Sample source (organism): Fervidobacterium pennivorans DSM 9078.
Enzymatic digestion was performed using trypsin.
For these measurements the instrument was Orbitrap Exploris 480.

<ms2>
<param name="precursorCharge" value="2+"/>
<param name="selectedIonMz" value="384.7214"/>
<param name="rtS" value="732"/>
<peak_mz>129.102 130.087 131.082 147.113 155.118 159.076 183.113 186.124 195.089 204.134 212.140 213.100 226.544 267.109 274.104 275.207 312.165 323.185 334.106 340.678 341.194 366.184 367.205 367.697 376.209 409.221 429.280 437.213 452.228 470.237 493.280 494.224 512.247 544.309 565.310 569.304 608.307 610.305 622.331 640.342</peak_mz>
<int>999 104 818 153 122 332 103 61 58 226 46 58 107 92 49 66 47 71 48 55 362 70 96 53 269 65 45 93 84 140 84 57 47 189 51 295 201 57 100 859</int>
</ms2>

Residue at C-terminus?
K = lysine.

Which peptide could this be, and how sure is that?
1. KAVEHGK (0.99)

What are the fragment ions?
129.102: y1-H2O, 640.342: y6, 341.194: y3, 569.304: y5, 376.209: parent-NH3^2, 204.134: y2, 147.113: y1, 470.237: y4, 130.087: y1-NH3, 183.113: b2-NH3, 622.331: b6, 437.213: internal AVEH, 267.109: internal EH, 452.228: y4-H2O, 323.185: y3-H2O, 186.124: y2-H2O, 195.089: internal HG, 565.310: b5, 312.165: y6-NH3^2

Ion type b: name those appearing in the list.
b5 and b6.

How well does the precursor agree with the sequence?
A theoretical m/z of 384.7218 puts the error at -1.0 ppm.

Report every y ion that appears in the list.
y1, y2, y3, y4, y5 and y6.